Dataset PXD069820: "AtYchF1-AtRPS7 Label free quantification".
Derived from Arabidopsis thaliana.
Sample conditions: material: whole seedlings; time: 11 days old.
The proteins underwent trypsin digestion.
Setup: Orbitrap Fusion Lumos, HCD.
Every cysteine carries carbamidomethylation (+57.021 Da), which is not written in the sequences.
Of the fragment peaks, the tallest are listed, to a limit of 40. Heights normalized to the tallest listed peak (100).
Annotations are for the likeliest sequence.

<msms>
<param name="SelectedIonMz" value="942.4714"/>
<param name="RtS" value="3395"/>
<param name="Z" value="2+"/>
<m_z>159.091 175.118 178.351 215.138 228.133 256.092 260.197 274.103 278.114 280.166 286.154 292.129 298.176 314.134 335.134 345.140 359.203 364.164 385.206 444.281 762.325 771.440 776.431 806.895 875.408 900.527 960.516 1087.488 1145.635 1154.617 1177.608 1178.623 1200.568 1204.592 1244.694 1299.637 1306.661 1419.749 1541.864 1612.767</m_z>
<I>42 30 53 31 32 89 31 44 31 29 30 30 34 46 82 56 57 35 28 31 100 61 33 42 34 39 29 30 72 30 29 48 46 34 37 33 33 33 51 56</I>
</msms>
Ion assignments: {"175.118": "y1", "278.114": "b2", "335.134": "b3", "359.203": "y3", "1177.608": "y10"}
Proposed sequence: (+43.01)-YAGMLQYDGELKLPSR
Conf.: 35%
Other possibilities: something unlisted 65%